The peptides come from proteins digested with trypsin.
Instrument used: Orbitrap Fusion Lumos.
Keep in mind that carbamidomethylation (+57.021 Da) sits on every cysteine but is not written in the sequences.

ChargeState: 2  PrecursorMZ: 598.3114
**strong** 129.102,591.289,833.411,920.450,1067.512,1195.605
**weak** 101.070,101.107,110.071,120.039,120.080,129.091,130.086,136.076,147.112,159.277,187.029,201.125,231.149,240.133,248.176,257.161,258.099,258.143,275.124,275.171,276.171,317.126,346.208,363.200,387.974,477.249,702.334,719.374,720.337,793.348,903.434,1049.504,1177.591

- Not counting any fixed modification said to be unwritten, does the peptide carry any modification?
  No, none.

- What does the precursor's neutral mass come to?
  The m/z less the proton mass (1.00728), all multiplied by 2, is 1194.608 Da.

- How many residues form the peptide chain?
  Number of residues: 10.

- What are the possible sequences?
  1) KFSLENMAQK: 99%

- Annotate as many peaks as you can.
  101.07 immonium Q, 101.11 a1, 120.08 immonium F, 129.10 y1-H2O, 130.09 y1-NH3, 147.11 y1, 201.13 internal-SL, 248.18 a2, 257.16 y2-H2O, 258.14 y2-NH3, 275.17 y2, 276.17 b2, 317.13 internal-NMA, 346.21 y3, 363.20 b3, 477.25 y4, 591.29 y5, 702.33 b6-NH3, 719.37 b6, 720.34 y6, 833.41 y7, 903.43 b8-H2O, 920.45 y8, 1049.50 b9, 1067.51 y9, 1195.61 precursor

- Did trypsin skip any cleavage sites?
  1, located after K1.

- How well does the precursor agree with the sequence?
  The calculated m/z equals 598.3106; accordingly, the error equals +1.3 ppm.

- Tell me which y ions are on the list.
  y1, y2, y3, y4, y5, y6, y7, y8 and y9.

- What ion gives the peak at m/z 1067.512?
  Assignment for m/z 1067.512: y9, i.e. the last 9 residues (FSLENMAQK), charge 1+.